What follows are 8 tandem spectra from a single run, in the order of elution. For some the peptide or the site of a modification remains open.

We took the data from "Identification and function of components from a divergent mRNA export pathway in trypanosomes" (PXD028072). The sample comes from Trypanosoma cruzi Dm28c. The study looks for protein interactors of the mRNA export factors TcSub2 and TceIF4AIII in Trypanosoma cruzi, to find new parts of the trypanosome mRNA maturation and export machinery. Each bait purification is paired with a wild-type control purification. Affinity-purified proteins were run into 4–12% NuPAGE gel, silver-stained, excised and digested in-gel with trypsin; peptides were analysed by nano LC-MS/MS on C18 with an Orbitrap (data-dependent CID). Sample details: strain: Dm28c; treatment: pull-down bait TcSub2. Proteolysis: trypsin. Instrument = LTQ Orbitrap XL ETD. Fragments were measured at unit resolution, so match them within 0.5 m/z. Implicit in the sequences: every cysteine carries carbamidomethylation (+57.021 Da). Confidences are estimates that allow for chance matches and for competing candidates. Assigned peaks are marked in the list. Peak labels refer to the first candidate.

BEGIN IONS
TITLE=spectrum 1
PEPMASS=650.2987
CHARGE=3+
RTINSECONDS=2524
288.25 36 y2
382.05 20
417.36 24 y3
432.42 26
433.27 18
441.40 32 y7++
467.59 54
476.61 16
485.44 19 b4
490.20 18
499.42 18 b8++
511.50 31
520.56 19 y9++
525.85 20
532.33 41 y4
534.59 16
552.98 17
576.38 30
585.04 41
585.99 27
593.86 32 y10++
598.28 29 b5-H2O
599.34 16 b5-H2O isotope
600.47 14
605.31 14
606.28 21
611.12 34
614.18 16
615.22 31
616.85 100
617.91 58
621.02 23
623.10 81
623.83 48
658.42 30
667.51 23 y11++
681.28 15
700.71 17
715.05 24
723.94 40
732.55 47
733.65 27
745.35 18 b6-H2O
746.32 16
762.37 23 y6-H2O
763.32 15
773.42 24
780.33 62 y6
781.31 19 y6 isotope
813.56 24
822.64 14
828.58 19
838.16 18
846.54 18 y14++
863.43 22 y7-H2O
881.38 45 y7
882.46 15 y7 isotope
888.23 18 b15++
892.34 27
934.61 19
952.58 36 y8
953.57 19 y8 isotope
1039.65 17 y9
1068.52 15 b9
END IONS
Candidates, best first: {"EKQVMM(+15.99)FSATM(+15.99)TDELR": "favoured, 80%", "EKQVM(+15.99)MFSATM(+15.99)TDELR": "outside chance, 15%"}
The fragments leave the site open.

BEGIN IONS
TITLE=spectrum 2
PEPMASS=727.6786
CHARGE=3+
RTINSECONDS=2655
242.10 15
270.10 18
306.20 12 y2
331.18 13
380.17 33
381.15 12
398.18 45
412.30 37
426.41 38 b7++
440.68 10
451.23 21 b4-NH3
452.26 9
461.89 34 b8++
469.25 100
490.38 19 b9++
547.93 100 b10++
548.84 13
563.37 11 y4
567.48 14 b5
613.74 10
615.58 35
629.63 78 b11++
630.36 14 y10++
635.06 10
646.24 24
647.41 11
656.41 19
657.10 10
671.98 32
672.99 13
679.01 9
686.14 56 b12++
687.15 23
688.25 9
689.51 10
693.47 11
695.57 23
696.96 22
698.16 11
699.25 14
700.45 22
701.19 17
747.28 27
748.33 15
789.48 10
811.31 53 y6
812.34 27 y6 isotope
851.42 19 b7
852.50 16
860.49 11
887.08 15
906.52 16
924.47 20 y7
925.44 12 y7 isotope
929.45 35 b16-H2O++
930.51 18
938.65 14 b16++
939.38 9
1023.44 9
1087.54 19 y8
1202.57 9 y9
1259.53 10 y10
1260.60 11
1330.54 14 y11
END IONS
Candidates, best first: {"VDRPVFHAGDYITM(+15.99)QEMR": "probable, 85%", "VDRPVFHAGDYITMQEM(+15.99)R": "outside chance, 10%"}
The fragments leave the site open.

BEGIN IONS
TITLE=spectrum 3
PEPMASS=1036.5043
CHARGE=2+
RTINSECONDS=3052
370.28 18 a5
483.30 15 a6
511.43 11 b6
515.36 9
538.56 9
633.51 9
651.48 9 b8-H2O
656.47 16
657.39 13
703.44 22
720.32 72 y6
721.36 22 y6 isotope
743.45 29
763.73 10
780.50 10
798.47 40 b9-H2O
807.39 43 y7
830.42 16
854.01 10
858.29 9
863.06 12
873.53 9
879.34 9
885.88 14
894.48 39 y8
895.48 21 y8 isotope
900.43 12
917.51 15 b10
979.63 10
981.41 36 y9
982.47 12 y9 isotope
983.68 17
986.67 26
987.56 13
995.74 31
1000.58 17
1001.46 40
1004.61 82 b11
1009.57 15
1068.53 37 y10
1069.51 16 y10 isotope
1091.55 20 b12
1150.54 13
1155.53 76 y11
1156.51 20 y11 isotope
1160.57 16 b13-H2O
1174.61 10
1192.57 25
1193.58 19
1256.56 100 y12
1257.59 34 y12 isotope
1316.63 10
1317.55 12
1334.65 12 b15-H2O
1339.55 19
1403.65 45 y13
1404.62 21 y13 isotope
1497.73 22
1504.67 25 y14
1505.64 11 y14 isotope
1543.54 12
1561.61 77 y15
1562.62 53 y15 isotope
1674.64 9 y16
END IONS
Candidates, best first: {"IGLGGIGTFTSSSSSPNSM(+15.99)QK": "secure, 99%"}

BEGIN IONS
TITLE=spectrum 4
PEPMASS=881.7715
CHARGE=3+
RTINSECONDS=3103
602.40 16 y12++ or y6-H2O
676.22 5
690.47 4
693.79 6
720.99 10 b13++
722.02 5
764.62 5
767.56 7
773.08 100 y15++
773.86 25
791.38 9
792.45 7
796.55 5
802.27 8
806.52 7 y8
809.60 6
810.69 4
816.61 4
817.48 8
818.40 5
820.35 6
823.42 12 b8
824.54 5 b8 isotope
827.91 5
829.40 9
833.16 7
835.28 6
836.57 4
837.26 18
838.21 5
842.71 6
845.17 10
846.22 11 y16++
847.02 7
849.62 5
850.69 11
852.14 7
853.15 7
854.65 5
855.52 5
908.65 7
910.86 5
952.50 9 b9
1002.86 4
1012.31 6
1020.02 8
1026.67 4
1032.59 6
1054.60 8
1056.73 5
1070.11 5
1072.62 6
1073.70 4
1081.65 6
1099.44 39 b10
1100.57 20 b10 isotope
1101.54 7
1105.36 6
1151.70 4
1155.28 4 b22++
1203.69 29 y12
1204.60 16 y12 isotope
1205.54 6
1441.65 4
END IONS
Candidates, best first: {"AALHETTVEM(+15.99)PPFPSVNDAIATSTK": "probable, 90%"}

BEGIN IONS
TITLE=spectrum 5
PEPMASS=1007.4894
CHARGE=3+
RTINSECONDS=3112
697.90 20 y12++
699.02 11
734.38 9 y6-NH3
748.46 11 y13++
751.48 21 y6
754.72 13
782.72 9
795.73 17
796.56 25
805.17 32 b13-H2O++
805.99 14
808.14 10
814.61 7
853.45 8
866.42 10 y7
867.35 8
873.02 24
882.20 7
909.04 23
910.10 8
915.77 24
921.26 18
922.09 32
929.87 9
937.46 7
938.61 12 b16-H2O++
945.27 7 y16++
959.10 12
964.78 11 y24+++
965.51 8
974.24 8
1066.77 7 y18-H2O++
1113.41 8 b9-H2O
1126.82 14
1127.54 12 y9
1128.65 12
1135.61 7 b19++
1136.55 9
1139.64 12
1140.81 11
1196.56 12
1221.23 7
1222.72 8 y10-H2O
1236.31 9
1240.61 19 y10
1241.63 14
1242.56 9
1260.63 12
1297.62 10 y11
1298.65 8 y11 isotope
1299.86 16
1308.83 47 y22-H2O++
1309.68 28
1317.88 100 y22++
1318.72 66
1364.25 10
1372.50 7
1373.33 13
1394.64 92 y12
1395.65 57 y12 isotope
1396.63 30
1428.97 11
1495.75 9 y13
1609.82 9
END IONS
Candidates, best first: {"EEKPEEEIFKEHTPGINFDQYEAIK": "probable, 90%"}

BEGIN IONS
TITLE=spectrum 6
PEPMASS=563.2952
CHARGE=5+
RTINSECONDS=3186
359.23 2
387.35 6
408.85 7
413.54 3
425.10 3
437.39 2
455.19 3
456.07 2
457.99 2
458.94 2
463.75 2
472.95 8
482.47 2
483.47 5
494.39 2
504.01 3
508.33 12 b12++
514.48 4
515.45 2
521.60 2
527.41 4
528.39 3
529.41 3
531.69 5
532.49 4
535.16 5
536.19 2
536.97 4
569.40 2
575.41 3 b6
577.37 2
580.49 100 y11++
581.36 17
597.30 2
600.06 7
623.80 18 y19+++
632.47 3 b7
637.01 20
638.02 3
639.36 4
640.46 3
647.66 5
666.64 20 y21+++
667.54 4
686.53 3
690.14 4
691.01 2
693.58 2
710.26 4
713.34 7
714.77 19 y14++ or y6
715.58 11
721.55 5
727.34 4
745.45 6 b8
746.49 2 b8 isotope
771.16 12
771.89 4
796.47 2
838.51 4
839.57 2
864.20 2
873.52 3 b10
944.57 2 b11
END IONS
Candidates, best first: {"ATETTAGIAGAAAGQLGVLPPPPGTEEHAK": "secure, 99%"}

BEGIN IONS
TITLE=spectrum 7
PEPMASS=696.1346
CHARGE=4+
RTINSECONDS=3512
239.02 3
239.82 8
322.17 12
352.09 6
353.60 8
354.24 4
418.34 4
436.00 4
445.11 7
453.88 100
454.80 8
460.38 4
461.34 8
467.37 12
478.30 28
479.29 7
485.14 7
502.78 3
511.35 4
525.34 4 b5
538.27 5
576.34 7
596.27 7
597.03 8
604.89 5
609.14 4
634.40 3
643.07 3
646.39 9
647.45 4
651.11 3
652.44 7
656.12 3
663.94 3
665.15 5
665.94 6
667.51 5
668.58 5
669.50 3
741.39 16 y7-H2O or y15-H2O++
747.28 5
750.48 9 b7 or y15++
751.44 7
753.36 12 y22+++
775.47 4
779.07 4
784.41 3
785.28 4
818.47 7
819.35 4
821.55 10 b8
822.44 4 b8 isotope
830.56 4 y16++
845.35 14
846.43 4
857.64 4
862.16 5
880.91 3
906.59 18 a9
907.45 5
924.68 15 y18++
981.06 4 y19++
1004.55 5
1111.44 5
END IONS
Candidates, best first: {"LVAQLPQALSTCVAIVSSPSAQDGLKK": "probable, 90%"}

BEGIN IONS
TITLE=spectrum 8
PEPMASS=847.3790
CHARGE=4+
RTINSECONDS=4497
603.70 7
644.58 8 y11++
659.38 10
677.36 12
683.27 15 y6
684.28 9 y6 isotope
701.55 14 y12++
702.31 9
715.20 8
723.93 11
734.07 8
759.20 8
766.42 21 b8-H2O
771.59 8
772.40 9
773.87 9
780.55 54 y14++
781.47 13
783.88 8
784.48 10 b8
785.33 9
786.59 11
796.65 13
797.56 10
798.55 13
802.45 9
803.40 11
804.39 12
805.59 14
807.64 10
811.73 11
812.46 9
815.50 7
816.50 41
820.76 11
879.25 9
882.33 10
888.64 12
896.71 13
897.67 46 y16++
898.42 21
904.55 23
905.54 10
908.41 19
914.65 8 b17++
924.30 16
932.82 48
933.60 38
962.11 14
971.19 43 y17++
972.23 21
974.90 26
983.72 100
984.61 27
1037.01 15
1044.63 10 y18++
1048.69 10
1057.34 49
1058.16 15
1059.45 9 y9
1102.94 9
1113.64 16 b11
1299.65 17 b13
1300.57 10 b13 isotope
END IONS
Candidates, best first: {"AAITADQIAEEADFFSFGTNDLTQM(+15.99)GCGFSR": "probable, 90%"}